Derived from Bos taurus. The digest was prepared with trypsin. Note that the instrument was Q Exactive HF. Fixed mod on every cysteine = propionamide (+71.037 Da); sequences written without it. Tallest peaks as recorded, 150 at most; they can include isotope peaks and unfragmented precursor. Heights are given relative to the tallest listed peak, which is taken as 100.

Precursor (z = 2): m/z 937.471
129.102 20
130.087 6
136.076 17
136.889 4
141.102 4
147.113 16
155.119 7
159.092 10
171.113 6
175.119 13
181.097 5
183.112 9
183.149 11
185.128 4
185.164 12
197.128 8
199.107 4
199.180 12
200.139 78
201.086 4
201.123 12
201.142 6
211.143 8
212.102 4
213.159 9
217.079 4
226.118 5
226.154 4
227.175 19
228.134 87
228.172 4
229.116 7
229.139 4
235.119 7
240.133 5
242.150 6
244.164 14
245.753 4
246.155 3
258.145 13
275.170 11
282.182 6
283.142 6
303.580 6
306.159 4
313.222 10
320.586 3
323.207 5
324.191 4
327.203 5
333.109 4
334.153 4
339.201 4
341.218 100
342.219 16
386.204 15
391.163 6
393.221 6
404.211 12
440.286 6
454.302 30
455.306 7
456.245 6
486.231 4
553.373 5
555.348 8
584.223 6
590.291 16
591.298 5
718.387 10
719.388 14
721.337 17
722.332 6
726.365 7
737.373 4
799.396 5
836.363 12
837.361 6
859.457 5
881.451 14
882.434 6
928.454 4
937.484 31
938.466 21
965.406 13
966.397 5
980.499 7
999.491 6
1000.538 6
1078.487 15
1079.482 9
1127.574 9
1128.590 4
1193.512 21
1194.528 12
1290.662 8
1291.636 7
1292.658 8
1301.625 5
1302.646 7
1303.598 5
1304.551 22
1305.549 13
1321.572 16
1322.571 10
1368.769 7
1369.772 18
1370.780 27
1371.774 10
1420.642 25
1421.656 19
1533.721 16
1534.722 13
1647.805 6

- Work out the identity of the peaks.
  341.22 [b3]; 228.13 [b2]; 200.14 [a2]; 454.30 [b4]; 1420.64 [y11]; 1304.55 [y10-NH3]; 1193.51 [y9]; 129.10 [y1-H2O]; 1421.66 [y11 isotope]; 227.18 [IL internal]; 721.34 [y5]; 1321.57 [y10]; 590.29 [y4]; 342.22 [b3 isotope]; 147.11 [y1]; 1533.72 [y12]; 386.20 [y3-H2O]; 1078.49 [y8]; 965.41 [y7]; 258.15 [y2-NH3]; 1534.72 [y12 isotope]; 1305.55 [y10-NH3 isotope]; 185.16 [LV-CO internal]; 201.12 [DL-CO internal]; 836.36 [y6]; 199.18 [IL-CO internal]; 404.21 [y3]; 275.17 [y2]; 1322.57 [y10 isotope]; 159.09 [immonium W]; 313.22 [a3]; 1079.48 [y8 isotope]; 213.16 [LV internal]; 455.31 [b4 isotope]; 229.12 [DL internal]; 837.36 [y6 isotope]; 130.09 [y1-NH3]; 456.25 [LVQD internal]; 201.14 [a2 isotope]; 553.37 [b5]; 323.21 [b3-H2O]; 591.30 [y4 isotope]; 229.14 [b2 isotope]; 928.45 [p-H2O++]; 324.19 [b3-NH3]

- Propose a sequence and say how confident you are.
  1. NILLVQDLEDMWEQK: 99%

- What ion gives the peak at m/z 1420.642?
  The ion y11 accounts for m/z 1420.642: the last 11 residues (VQDLEDMWEQK), charge 1+.

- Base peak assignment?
  You are looking at b3 at m/z 341.218, which corresponds to the first 3 residues (NIL), charge 1+.

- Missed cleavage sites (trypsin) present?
  No missed cleavages.

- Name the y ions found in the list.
  y1, y2, y3, y4, y5, y6, y7, y8, y9, y10, y11 and y12.